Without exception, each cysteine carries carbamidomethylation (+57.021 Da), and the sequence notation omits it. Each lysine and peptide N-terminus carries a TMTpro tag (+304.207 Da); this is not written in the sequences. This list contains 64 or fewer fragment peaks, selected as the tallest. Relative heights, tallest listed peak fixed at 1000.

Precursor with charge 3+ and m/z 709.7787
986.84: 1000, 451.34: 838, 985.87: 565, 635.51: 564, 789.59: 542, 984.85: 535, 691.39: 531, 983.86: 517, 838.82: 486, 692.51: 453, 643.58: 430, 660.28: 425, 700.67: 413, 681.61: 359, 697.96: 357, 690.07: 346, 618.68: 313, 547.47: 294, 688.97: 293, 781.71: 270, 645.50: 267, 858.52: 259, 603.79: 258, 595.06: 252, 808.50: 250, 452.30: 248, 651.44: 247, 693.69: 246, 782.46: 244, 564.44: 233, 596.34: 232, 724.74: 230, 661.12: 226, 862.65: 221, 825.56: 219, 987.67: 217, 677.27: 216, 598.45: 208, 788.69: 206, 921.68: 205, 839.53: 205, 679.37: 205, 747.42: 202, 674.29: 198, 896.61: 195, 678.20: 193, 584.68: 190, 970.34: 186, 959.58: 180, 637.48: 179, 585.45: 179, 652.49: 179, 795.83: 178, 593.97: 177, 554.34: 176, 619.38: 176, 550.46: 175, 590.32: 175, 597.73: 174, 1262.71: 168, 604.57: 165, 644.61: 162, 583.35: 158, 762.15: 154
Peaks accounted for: 451.34 y1; 789.59 b8++; 838.82 b9++; 660.28 b6++; 547.47 b4++; 603.79 b5++; 595.06 b5-H2O++; 808.50 y4; 452.30 y1 13C; 862.65 y9++; 921.68 y5; 679.37 y3; 550.46 y2
ID: VKQELLEEVK (almost certain)
Modifications: only the fixed ones
Formula: C78[13C]21H170N16[15N]6O27
Theoretical neutral mass: 2126.3132 Da
Bond coverage: 7 of 9
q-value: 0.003
Protein's organism: Homo sapiens
Order not shown by the fragments: K2-E4

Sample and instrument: The origin of the sample is Homo sapiens. Digestion: trypsin. Acquired on Orbitrap Eclipse with CID. Fragments were measured at unit resolution, so match them within 0.5 m/z.